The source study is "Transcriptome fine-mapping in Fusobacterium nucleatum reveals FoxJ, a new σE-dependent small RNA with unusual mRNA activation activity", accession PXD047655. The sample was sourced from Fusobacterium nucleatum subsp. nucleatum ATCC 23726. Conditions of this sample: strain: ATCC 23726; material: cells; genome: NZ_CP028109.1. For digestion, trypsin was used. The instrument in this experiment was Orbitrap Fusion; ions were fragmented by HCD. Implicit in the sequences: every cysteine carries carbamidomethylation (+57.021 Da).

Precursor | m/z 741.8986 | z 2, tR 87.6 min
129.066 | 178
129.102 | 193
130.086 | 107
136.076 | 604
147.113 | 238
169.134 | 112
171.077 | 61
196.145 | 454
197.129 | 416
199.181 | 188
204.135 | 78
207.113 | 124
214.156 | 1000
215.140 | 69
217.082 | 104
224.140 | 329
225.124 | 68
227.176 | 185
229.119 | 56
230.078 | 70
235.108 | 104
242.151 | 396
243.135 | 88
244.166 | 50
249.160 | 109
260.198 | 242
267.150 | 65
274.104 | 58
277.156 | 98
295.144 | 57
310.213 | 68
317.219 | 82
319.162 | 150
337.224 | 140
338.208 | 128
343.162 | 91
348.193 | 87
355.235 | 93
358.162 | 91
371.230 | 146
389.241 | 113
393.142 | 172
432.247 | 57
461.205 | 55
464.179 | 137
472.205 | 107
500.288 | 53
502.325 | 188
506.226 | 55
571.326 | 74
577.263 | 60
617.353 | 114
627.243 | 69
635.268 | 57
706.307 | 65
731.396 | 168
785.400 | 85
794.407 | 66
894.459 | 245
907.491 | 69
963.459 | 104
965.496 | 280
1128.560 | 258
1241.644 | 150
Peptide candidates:
  QIIYAYNDLELK: 0.99
Mods: none | Formula: C69H107N15O21 | Calculated monoisotopic mass: 1481.7766 Da | Precursor mass error: +4.1 ppm | Bond coverage: 10 of 11 | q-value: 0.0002 | Protein's organism: Fusobacterium nucleatum
Peak assignments:
129.066 | 178 (unassigned)
129.102 | 193 (y1-H2O)
130.086 | 107 (y1-NH3)
136.076 | 604 (Y immonium)
147.113 | 238 (y1)
169.134 | 112 (unassigned)
171.077 | 61 (unassigned)
196.145 | 454 (unassigned)
197.129 | 416 (unassigned)
199.181 | 188 (int(II-CO))
204.135 | 78 (unassigned)
207.113 | 124 (int(YA-CO))
214.156 | 1000 (a2)
215.140 | 69 (int(LE-CO))
217.082 | 104 (unassigned)
224.140 | 329 (b2-H2O)
225.124 | 68 (b2-NH3)
227.176 | 185 (int(II))
229.119 | 56 (int(DL))
230.078 | 70 (int(ND))
235.108 | 104 (int(YA))
242.151 | 396 (b2)
243.135 | 88 (int(LE))
244.166 | 50 (unassigned)
249.160 | 109 (int(IY-CO))
260.198 | 242 (y2)
267.150 | 65 (unassigned)
274.104 | 58 (unassigned)
277.156 | 98 (int(IY))
295.144 | 57 (unassigned)
310.213 | 68 (unassigned)
317.219 | 82 (unassigned)
319.162 | 150 (unassigned)
337.224 | 140 (b3-H2O)
338.208 | 128 (b3-NH3)
343.162 | 91 (int(NDL))
348.193 | 87 (int(IYA))
355.235 | 93 (b3)
358.162 | 91 (int(DLE))
371.230 | 146 (y3-H2O)
389.241 | 113 (y3)
393.142 | 172 (int(YND))
432.247 | 57 (unassigned)
461.205 | 55 (unassigned)
464.179 | 137 (int(AYND))
472.205 | 107 (int(NDLE))
500.288 | 53 (b4-H2O)
502.325 | 188 (y4)
506.226 | 55 (int(YNDL))
571.326 | 74 (b5-H2O)
577.263 | 60 (unassigned)
617.353 | 114 (y5)
627.243 | 69 (unassigned)
635.268 | 57 (unassigned)
706.307 | 65 (unassigned)
731.396 | 168 (y6)
785.400 | 85 (unassigned)
794.407 | 66 (unassigned)
894.459 | 245 (y7)
907.491 | 69 (unassigned)
963.459 | 104 (b8-H2O)
965.496 | 280 (y8)
1128.560 | 258 (y9)
1241.644 | 150 (y10)